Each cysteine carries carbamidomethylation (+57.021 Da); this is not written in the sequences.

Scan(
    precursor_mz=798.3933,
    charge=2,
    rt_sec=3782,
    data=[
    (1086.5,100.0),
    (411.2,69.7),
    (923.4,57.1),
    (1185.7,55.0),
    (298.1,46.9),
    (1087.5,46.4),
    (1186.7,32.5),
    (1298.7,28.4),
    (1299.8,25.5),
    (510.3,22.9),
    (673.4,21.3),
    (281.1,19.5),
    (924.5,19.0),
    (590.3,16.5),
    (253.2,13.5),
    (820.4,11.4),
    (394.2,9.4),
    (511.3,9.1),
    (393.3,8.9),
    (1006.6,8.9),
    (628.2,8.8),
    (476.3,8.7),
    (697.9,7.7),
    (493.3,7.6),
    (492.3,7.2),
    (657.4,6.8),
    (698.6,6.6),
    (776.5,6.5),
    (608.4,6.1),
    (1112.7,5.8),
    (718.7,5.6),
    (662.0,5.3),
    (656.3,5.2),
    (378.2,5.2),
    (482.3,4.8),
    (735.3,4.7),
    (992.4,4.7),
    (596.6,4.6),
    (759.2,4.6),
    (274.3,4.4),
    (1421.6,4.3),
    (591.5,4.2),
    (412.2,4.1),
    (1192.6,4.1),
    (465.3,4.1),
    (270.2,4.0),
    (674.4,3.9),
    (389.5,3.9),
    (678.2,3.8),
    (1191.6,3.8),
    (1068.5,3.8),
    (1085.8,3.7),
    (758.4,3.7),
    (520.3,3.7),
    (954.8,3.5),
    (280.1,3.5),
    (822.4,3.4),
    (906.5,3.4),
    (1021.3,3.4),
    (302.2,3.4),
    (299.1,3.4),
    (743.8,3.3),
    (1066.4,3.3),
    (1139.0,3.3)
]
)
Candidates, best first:
* CHLVYFWNSLTR 99%
Formula: C74H106N20O18S; Precursor mass error: +0.4 ppm; Bond coverage: 8 of 11; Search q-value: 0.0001; Precursor neutral mass: 1594.772 Da
Explained peaks: a2+ (270.2) | b2-H2O+ (280.1) | b2-NH3+ (281.1) | b2+ (298.1) | b3-H2O+ (393.3) | b3-NH3+ (394.2) | b3+ (411.2) | b3+ isotope (412.2) | y4+ (476.3) | a4+ (482.3) | b4-H2O+ (492.3) | b4+ (510.3) | b4+ isotope (511.3) | y5+ (590.3) | y5+ isotope (591.5) | b5-NH3+ (656.3) | b5+ (673.4) | b5+ isotope (674.4) | y6-H2O+ (758.4) | y6+ (776.5) | b6+ (820.4) | y7-NH3+ (906.5) | y7+ (923.4) | y7+ isotope (924.5) | b7+ (1006.6) | y8-H2O+ (1068.5) | y8+ (1086.5) | y8+ isotope (1087.5) | y9+ (1185.7) | y9+ isotope (1186.7) | y10+ (1298.7) | y10+ isotope (1299.8) | b11+ (1421.6)

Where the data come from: The sample analysed here came from Sus scrofa domesticus. The sample: strain: Pietrain; material: epididymal spermatozoa; health: mature fertile; fraction: gel band 14; extract: SDS extraction, SDS-PAGE in-gel tryptic digest. The digestion used trypsin. Spectra from LTQ Orbitrap Velos, fragmentation method CID. Fragments were measured at unit resolution, so match them within 0.5 m/z.